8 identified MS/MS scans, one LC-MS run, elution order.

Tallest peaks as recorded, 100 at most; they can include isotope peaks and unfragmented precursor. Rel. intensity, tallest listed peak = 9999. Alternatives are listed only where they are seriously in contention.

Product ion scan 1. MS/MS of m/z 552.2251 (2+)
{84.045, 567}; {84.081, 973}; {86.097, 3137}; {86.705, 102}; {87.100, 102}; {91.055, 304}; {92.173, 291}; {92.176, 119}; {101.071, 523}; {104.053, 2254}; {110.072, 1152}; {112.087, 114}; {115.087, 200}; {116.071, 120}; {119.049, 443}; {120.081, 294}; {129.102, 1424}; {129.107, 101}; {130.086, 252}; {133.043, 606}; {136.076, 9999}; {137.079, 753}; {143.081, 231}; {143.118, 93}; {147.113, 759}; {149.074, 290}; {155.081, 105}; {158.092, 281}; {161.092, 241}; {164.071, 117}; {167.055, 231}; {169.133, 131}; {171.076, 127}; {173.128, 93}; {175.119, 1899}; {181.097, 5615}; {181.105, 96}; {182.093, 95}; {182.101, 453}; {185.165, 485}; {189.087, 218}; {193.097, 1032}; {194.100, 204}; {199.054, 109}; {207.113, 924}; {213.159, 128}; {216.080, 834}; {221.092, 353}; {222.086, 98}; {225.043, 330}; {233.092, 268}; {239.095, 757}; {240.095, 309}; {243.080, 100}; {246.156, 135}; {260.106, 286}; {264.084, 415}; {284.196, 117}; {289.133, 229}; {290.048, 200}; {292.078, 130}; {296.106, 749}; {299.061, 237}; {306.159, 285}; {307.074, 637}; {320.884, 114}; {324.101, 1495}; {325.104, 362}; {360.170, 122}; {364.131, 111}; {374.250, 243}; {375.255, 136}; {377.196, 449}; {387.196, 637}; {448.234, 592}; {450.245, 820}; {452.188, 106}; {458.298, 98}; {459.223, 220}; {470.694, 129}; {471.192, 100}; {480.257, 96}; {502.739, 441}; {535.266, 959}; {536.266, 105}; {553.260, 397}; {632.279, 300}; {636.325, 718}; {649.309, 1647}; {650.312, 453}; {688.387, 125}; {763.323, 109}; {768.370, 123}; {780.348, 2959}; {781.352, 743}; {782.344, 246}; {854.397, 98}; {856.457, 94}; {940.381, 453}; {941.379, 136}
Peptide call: YC[Carbamidomethyl]MNSAAMR
Est. probability: 99%
Backbone bonds with an ion: 8 of 8
Observed mass: 1102.436 Da
Ion assignments: 104.053: imm. M | 112.087: imm. R-17 | 115.087: AA-28 internal | 133.043: imm. C(cam) | 136.076: imm. Y | 137.079: imm. Y M+1 | 143.081: AA internal | 158.092: y1-17 | 175.119: y1 | 264.084: C[Carbamidomethyl]M-28 internal | 289.133: y2-17 | 292.078: C[Carbamidomethyl]M internal | 296.106: a2 | 306.159: y2 | 324.101: b2 | 325.104: b2 M+1 | 360.170: y3-17 | 377.196: y3 | 448.234: y4 | 470.694: y8^2 | 471.192: y8^2 M+1 | 535.266: y5 | 536.266: y5 M+1 | 632.279: y6-17 | 649.309: y6 | 650.312: y6 M+1 | 763.323: y7-17 | 780.348: y7 | 781.352: y7 M+1 | 940.381: y8 | 941.379: y8 M+1

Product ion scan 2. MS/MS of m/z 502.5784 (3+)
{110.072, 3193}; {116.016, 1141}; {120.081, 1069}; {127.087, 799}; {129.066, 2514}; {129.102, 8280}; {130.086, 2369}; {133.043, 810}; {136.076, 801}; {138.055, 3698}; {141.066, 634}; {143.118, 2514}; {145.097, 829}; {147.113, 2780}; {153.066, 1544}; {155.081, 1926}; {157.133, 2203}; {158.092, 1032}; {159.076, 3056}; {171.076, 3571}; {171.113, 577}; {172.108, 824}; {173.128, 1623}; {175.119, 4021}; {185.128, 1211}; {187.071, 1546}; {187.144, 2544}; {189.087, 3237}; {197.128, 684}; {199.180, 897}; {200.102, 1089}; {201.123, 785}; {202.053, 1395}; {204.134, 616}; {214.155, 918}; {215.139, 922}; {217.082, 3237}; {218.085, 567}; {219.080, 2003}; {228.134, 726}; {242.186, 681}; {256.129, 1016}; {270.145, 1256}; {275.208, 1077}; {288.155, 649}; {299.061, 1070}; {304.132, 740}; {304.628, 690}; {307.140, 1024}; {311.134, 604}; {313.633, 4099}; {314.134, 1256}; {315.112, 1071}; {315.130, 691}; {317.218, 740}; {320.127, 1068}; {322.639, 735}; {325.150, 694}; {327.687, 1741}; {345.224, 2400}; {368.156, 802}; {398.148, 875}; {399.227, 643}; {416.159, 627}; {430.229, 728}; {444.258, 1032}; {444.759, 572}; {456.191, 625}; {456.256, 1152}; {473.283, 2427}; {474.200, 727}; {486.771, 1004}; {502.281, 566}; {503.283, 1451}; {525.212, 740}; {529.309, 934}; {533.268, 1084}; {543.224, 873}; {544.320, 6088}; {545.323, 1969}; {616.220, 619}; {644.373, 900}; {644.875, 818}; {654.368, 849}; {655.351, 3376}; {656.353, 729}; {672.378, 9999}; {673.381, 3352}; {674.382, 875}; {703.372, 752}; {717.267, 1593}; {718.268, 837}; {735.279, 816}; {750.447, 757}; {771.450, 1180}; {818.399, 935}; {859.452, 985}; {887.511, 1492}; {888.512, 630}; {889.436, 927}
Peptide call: AM[Oxidation]TPGC[Carbamidomethyl]TVQAQGLR
Est. probability: 99%
Backbone bonds with an ion: 9 of 13
Observed mass: 1504.713 Da
Ion assignments: 133.043: imm. C(cam) | 155.081: b2-64 | 158.092: y1-17 | 175.119: y1 | 219.080: b2 | 256.129: b3-64 | 315.112: PGC[Carbamidomethyl] internal | 320.127: b3 | 345.224: y3 | 416.159: TPGC[Carbamidomethyl] internal | 456.191: b5-18 | 456.256: y4-17 | 473.283: y4 | 474.200: b5 | 544.320: y5 | 545.323: y5 M+1 | 616.220: b6-18 | 655.351: y6-17 | 656.353: y6-17 M+1 | 672.378: y6 | 673.381: y6 M+1 | 674.382: y6 M+2 | 717.267: b7-18 | 718.268: b7-18 M+1 | 735.279: b7 | 771.450: y7

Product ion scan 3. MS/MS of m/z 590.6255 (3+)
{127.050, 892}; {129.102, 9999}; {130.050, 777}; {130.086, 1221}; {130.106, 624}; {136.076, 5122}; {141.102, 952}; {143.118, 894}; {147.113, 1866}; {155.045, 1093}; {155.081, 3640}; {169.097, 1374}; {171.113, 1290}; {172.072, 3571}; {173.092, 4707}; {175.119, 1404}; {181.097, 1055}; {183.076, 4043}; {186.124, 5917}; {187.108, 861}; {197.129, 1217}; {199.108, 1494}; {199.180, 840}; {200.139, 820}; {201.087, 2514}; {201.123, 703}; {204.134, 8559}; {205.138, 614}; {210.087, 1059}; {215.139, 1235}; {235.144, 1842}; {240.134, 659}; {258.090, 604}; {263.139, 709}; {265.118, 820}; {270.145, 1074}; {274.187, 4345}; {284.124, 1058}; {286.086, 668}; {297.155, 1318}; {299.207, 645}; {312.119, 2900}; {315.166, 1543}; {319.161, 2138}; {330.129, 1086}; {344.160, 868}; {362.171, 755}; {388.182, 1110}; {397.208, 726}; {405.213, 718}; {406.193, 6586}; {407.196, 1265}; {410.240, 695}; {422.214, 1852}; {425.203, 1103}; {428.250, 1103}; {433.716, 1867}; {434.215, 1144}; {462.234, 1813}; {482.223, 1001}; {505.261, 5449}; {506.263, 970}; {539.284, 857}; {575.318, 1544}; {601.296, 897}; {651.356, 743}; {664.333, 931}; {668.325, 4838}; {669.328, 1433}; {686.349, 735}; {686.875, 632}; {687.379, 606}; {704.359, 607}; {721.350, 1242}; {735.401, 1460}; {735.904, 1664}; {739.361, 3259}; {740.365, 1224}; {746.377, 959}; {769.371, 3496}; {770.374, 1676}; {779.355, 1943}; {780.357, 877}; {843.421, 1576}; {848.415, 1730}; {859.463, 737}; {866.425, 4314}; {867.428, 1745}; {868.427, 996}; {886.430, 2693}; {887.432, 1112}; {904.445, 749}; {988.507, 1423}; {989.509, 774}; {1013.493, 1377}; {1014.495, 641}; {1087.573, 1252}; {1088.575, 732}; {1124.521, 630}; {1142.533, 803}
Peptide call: EAELGKEFPTYVSDGK
Est. probability: 99%
Backbone bonds with an ion: 13 of 15
Observed mass: 1768.855 Da
Ion assignments: 129.102: y1-18 | 130.086: y1-17 | 130.106: y1-18 M+1 | 136.076: imm. Y | 143.118: LG-28 internal | 147.113: y1 | 171.113: LG internal | 173.092: a2 | 181.097: PT-18 internal | 183.076: b2-18 | 186.124: y2-18 | 187.108: y2-17 | 199.108: PT internal | 201.087: b2 | 204.134: y2 | 205.138: y2 M+1 | 235.144: YV-28 internal | 263.139: YV internal | 265.118: TY internal | 297.155: GKE-18 internal | 299.207: LGK internal | 312.119: b3-18 | 315.166: GKE internal | 319.161: y3 | 330.129: b3 | 344.160: PTY-18 internal | 362.171: PTY internal | 388.182: y4-18 | 405.213: KEF internal | 406.193: y4 | 407.196: y4 M+1 | 425.203: b4-18 | 428.250: ELGK internal | 433.716: y8^2 | 434.215: y8^2 M+1 | 462.234: GKEF internal | 482.223: b5-18 | 505.261: y5 | 506.263: y5 M+1 | 664.333: y12^2 | 668.325: y6 | 669.328: y6 M+1 | 739.361: b7-18 | 740.365: b7-18 M+1 | 769.371: y7 | 770.374: y7 M+1 | 848.415: y8-18 | 866.425: y8 | 867.428: y8 M+1 | 868.427: y8 M+2 | 886.430: b8-18 | 887.432: b8-18 M+1 | 904.445: b8 | 1013.493: y9 | 1014.495: y9 M+1 | 1124.521: y10-18 | 1142.533: y10
Likely interfering peptide: GNMPATIVEINKDDVR, charge 3, m/z 591.31; its peaks: 172.072: b2 | 175.119: y1 | 274.187: y2 | 746.377: y6 | 859.463: y7 | 988.507: y8 | 1087.573: y9

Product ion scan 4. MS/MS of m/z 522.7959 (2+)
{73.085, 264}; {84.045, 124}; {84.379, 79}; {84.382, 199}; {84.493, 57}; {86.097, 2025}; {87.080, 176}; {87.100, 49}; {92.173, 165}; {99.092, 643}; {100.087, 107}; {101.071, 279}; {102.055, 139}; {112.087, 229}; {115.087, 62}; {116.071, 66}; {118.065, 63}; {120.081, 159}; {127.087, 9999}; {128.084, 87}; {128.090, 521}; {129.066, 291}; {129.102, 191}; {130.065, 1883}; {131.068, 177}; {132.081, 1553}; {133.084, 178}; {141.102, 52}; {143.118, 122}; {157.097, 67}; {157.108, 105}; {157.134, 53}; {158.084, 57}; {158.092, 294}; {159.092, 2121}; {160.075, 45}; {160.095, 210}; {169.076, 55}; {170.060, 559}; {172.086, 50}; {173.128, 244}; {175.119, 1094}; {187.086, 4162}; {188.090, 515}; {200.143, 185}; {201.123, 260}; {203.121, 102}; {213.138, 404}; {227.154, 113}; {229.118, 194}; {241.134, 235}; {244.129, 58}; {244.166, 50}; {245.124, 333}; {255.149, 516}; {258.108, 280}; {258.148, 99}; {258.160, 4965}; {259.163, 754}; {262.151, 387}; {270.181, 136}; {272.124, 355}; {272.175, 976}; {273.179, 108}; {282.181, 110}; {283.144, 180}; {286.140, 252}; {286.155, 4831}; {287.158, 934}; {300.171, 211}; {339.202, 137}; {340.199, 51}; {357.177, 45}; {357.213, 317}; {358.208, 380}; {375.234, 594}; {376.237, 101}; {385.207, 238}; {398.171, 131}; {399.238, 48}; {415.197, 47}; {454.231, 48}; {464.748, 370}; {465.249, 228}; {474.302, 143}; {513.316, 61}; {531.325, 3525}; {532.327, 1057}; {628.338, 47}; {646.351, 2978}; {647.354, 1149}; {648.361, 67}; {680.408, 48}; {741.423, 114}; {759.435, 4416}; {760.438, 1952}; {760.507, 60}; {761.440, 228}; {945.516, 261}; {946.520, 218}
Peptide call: VWLDGVLSR
Est. probability: 99%
Backbone bonds with an ion: 8 of 8
Observed mass: 1043.577 Da
Ion assignments: 86.097: imm. L/I | 87.100: imm. L/I M+1 | 112.087: imm. R-17 | 129.102: GV-28 internal | 157.097: GV internal | 157.108: y1-18 | 158.092: y1-17 | 159.092: imm. W | 160.095: imm. W M+1 | 173.128: LS-28 internal | 175.119: y1 | 201.123: LS internal | 229.118: LD internal | 245.124: y2-17 | 258.160: a2 | 259.163: a2 M+1 | 262.151: y2 | 270.181: GVL internal | 272.124: DGV internal | 272.175: WL-28 internal | 273.179: WL-28 internal M+1 | 286.140: LDG internal | 286.155: b2 | 287.158: b2 M+1 | 300.171: WL internal | 357.213: GVLS internal | 358.208: y3-17 | 375.234: y3 | 376.237: y3 M+1 | 385.207: LDGV internal | 399.238: b3 | 415.197: WLD internal | 464.748: y8-17^2 | 465.249: y8-17^2 M+1 | 474.302: y4 | 513.316: y5-18 | 531.325: y5 | 532.327: y5 M+1 | 628.338: y6-18 | 646.351: y6 | 647.354: y6 M+1 | 648.361: y6 M+2 | 741.423: y7-18 | 759.435: y7 | 760.438: y7 M+1 | 761.440: y7 M+2 | 945.516: y8 | 946.520: y8 M+1

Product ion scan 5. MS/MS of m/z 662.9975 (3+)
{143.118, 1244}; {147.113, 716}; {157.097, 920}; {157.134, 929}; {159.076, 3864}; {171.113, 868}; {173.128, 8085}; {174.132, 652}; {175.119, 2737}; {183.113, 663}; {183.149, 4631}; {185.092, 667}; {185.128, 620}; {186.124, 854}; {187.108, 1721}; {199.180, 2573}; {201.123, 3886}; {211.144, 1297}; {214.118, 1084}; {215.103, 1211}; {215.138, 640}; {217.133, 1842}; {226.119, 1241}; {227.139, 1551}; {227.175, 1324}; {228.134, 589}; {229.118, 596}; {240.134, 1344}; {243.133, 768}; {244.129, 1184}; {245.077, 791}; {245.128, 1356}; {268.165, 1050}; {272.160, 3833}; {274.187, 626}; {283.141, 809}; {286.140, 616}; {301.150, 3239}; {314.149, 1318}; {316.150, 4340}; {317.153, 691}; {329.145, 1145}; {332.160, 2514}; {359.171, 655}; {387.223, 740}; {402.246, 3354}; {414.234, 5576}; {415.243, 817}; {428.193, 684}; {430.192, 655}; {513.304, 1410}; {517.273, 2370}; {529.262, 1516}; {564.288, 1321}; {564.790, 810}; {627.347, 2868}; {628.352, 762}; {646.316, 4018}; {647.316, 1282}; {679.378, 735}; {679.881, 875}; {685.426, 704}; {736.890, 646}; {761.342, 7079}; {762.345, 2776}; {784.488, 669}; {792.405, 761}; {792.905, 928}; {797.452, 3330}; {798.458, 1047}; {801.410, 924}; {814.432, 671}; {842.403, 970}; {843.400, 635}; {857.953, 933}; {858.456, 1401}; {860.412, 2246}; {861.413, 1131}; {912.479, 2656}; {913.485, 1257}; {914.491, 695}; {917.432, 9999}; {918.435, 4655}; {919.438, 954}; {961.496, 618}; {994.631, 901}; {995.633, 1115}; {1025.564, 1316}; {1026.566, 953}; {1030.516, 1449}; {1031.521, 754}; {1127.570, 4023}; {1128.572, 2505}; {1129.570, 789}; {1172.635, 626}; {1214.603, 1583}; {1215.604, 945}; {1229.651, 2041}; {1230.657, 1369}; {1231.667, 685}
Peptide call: SLDVNPFSPIGVDEDQVR
Est. probability: 99%
Backbone bonds with an ion: 14 of 17
Observed mass: 1985.971 Da
Ion assignments: 173.128: a2 | 174.132: a2 M+1 | 175.119: y1 | 183.113: b2-18 | 201.123: b2 | 268.165: PIG internal | 274.187: y2 | 314.149: PFS-18 internal | 316.150: b3 | 317.153: b3 M+1 | 329.145: DVN internal | 332.160: PFS internal | 359.171: NPF internal | 402.246: y3 | 517.273: y4 | 529.262: b5 | 564.288: y10^2 | 564.790: y10^2 M+1 | 646.316: y5 | 647.316: y5 M+1 | 761.342: y6 | 762.345: y6 M+1 | 842.403: b8-18 | 843.400: b8-18 M+1 | 860.412: b8 | 861.413: b8 M+1 | 917.432: y8 | 918.435: y8 M+1 | 919.438: y8 M+2 | 1030.516: y9 | 1031.521: y9 M+1 | 1127.570: b11 | 1128.572: b11 M+1 | 1129.570: b11 M+2 | 1214.603: y11 | 1215.604: y11 M+1

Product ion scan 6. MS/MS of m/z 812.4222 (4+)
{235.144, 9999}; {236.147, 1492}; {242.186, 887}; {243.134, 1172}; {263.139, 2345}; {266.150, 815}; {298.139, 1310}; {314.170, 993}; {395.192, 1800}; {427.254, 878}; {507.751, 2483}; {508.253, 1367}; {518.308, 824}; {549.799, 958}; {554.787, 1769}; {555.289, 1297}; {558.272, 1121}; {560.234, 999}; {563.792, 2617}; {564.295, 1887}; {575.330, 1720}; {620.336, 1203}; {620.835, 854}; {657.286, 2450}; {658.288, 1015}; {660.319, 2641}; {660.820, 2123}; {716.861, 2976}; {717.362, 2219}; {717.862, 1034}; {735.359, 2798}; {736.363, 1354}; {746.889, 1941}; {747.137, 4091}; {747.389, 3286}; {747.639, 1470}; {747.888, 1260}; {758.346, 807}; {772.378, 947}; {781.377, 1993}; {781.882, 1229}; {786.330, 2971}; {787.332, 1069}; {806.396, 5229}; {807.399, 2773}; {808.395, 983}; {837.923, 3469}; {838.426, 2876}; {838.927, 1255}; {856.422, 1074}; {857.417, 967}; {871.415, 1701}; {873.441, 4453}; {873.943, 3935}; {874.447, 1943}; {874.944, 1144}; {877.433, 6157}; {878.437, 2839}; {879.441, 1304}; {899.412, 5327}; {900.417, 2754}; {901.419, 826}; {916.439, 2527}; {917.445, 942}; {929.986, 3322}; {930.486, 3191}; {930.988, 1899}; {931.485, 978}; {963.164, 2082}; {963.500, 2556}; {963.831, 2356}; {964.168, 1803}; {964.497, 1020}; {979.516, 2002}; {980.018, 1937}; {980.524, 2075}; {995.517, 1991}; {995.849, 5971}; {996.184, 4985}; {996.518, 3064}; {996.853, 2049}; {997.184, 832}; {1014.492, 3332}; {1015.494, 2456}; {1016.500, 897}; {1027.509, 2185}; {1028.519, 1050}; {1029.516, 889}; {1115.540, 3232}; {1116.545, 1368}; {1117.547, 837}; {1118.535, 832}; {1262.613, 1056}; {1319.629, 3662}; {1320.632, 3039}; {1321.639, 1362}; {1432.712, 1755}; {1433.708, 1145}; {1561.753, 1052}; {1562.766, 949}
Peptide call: YVPPAEFDELKVIALELGFTHAAC[Carbamidomethyl]GPFVR
Est. probability: 99%
Backbone bonds with an ion: 17 of 28
Observed mass: 3245.660 Da
Ion assignments: 235.144: a2 | 236.147: a2 M+1 | 242.186: LK internal | 243.134: EL internal | 263.139: b2 | 266.150: PPA internal | 298.139: PAE internal | 314.170: ALE internal | 395.192: y7-17^2 | 427.254: IALE internal | 507.751: y9^2 | 508.253: y9^2 M+1 | 518.308: y4 | 558.272: y10^2 | 560.234: PAEFD internal | 575.330: y5 | 657.286: PPAEFD internal | 658.288: PPAEFD internal M+1 | 660.319: y12^2 | 660.820: y12^2 M+1 | 716.861: y13^2 | 717.362: y13^2 M+1 | 717.862: y13^2 M+2 | 735.359: y6 | 736.363: y6 M+1 | 746.889: y27^4 | 747.137: y27^4 M+1 | 747.389: y27^4 M+2 | 747.639: y27^4 M+3 | 772.378: y14-18^2 | 781.377: y14^2 | 781.882: y14^2 M+1 | 806.396: y7 | 807.399: y7 M+1 | 808.395: y7 M+2 | 837.923: y15^2 | 838.426: y15^2 M+1 | 838.927: y15^2 M+2 | 873.441: y16^2 | 873.943: y16^2 M+1 | 874.447: y16^2 M+2 | 874.944: y16^2 M+3 | 877.433: y8 | 878.437: y8 M+1 | 879.441: y8 M+2 | 929.986: y17^2 | 930.486: y17^2 M+1 | 930.988: y17^2 M+2 | 931.485: y17^2 M+3 | 963.164: y26^3 | 963.500: y26^3 M+1 | 963.831: y26^3 M+2 | 964.168: y26^3 M+3 | 979.516: y18^2 | 980.018: y18^2 M+1 | 980.524: y18^2 M+2 | 995.517: y27^3 | 995.849: y27^3 M+1 | 996.184: y27^3 M+2 | 996.518: y27^3 M+3 | 1014.492: y9 | 1015.494: y9 M+1 | 1016.500: y9 M+2 | 1115.540: y10 | 1116.545: y10 M+1 | 1117.547: y10 M+2 | 1262.613: y11 | 1319.629: y12 | 1320.632: y12 M+1 | 1321.639: y12 M+2 | 1432.712: y13 | 1433.708: y13 M+1 | 1561.753: y14 | 1562.766: y14 M+1

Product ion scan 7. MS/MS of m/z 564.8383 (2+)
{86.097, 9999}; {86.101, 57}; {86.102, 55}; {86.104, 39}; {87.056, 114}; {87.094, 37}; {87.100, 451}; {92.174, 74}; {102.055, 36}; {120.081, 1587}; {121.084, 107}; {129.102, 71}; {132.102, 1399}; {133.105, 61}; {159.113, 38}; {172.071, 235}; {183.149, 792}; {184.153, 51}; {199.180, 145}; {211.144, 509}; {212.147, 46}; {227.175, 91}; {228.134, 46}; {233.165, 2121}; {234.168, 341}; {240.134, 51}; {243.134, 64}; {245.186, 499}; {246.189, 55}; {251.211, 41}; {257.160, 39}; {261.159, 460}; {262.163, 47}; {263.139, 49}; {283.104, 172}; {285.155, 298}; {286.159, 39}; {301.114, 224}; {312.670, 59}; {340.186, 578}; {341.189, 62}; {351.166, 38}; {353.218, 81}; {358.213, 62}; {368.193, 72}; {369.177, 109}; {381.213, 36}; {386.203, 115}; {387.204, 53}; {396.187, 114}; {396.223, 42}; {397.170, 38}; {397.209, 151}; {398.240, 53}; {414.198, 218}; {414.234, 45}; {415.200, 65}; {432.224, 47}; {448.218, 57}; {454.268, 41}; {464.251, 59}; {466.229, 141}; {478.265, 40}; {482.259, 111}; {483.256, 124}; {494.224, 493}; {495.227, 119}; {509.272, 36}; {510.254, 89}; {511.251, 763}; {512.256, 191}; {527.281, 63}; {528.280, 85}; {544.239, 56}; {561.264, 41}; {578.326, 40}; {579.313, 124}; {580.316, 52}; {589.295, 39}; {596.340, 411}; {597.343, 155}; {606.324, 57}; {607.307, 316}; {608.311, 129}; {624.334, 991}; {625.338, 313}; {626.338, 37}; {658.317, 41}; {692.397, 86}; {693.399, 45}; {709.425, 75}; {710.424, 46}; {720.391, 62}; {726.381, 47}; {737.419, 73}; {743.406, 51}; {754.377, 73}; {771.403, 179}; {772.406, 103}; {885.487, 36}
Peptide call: FIPIEGNLLL
Est. probability: 90%
Backbone bonds with an ion: 5 of 9
Observed mass: 1127.662 Da
Ion assignments: 86.097: imm. L/I | 87.056: imm. N | 102.055: imm. E | 120.081: imm. F | 121.084: imm. F M+1 | 132.102: y1 | 133.105: y1 M+1 | 172.071: GN internal | 183.149: IP-28 internal | 184.153: IP-28 internal M+1 | 211.144: IP internal | 212.147: IP internal M+1 | 227.175: y2-18 | 228.134: NL internal | 233.165: a2 | 234.168: a2 M+1 | 243.134: IE internal | 245.186: y2 | 246.189: y2 M+1 | 261.159: b2 | 262.163: b2 M+1 | 283.104: EGN-18 internal | 285.155: GNL internal | 286.159: GNL internal M+1 | 301.114: EGN internal | 340.186: PIE internal | 341.189: PIE internal M+1 | 358.213: b3 | 397.209: PIEG internal | 398.240: GNLL internal | 414.198: IEGN internal | 415.200: IEGN internal M+1 | 511.251: PIEGN internal | 512.256: PIEGN internal M+1 | 624.334: PIEGNL internal | 625.338: PIEGNL internal M+1 | 626.338: PIEGNL internal M+2 | 743.406: a7 | 754.377: b7-17 | 771.403: b7 | 772.406: b7 M+1

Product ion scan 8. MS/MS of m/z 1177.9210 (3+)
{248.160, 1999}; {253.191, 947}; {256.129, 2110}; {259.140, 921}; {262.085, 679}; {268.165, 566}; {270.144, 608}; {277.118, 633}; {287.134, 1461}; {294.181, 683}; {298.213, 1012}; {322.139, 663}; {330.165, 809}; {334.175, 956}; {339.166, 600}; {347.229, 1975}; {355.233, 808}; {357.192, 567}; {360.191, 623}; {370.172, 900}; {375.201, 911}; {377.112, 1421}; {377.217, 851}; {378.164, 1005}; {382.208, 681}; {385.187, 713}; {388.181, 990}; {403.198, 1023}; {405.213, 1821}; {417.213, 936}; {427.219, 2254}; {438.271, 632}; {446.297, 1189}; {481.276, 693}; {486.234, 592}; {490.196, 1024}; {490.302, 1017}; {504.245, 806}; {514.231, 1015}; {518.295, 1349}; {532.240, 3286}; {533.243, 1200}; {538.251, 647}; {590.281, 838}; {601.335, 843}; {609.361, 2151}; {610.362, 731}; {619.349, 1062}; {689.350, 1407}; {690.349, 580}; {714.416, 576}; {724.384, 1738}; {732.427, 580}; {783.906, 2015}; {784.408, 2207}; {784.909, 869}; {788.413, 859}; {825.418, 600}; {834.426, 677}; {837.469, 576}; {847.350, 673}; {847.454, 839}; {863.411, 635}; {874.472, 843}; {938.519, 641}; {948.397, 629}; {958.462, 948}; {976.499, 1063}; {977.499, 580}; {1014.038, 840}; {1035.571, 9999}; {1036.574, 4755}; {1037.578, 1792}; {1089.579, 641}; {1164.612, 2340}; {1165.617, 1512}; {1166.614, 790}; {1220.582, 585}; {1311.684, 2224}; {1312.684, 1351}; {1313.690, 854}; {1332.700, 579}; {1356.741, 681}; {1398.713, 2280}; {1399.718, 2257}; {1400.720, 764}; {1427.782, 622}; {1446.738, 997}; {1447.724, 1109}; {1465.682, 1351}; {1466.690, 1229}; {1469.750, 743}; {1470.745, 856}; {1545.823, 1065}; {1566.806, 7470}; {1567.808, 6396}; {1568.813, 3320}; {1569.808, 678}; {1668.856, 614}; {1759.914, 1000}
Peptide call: LAIGYTLDELM[Oxidation]NDITGGATPASFEPTIDYVVTK
Est. probability: 99%
Backbone bonds with an ion: 23 of 32
Observed mass: 3530.741 Da
Ion assignments: 248.160: y2 | 256.129: PAS internal | 262.085: M[Oxidation]N internal | 270.144: ATP internal | 277.118: FE internal | 287.134: TGGA internal | 298.213: b3 | 322.139: GYT internal | 330.165: TLD internal | 334.175: IGY internal | 347.229: y3 | 355.233: b4 | 377.112: M[Oxidation]ND internal | 378.164: DYV internal | 403.198: PASF internal | 405.213: AIGY internal | 427.219: PTID internal | 446.297: y4 | 490.196: LM[Oxidation]ND internal | 490.302: a5 | 518.295: b5 | 532.240: PASFE internal | 533.243: PASFE internal M+1 | 590.281: PTIDY internal | 601.335: b6-18 | 609.361: y5 | 610.362: y5 M+1 | 619.349: b6 | 689.350: PTIDYV internal | 690.349: PTIDYV internal M+1 | 714.416: b7-18 | 724.384: y6 | 732.427: b7 | 783.906: y14^2 | 784.408: y14^2 M+1 | 784.909: y14^2 M+2 | 825.418: y15-18^2 | 834.426: y15^2 | 837.469: y7 | 847.454: b8 | 938.519: y8 | 976.499: b9 | 977.499: b9 M+1 | 1035.571: y9 | 1036.574: y9 M+1 | 1037.578: y9 M+2 | 1089.579: b10 | 1164.612: y10 | 1165.617: y10 M+1 | 1166.614: y10 M+2 | 1311.684: y11 | 1312.684: y11 M+1 | 1313.690: y11 M+2 | 1398.713: y12 | 1399.718: y12 M+1 | 1400.720: y12 M+2 | 1465.682: b13 | 1466.690: b13 M+1 | 1469.750: y13 | 1470.745: y13 M+1 | 1566.806: y14 | 1567.808: y14 M+1 | 1568.813: y14 M+2 | 1569.808: y14 M+3

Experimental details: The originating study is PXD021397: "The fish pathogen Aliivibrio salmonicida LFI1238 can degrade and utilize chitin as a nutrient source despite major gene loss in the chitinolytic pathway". The sample was sourced from Aliivibrio salmonicida LFI1238. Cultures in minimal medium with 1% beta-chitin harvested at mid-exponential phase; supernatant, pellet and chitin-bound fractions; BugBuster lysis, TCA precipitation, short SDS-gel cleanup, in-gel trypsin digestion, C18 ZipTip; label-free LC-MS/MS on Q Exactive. Experimental condition: strain: LFI1238; medium: minimal medium with 1% beta-chitin as sole carbon source; time: mid-exponential phase. The digestion used trypsin. The peptide ions were fragmented by HCD; the mass spectrometer was Q Exactive.